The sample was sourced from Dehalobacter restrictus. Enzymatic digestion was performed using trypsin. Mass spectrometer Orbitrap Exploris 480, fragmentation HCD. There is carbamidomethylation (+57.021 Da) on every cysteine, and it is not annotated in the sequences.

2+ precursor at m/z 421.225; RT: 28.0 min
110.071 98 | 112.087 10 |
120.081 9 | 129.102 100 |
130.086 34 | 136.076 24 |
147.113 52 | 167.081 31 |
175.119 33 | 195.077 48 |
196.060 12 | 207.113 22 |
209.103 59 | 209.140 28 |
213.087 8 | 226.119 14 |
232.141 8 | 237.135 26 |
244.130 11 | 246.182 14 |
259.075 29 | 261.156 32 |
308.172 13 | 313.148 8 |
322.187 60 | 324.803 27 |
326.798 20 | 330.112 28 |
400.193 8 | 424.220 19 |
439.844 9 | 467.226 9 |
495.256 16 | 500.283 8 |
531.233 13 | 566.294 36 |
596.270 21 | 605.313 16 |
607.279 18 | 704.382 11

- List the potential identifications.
  HVTEEVK (prob. 95%)

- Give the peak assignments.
  - 110.071: immonium H
- 129.102: y(1)-18
- 130.086: y(1)-17
- 147.113: y(1)
- 209.140: a(2)
- 237.135: b(2)
- 246.182: y(2)
- 467.226: b(4)
- 596.270: b(5)
- 605.313: y(5)
- 704.382: y(6)

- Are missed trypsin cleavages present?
  No.

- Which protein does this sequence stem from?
  UbiD family decarboxylase (GQ588_10250, A0A857DJ56), residues 20 to 26.

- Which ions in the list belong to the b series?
  b2, b4 and b5.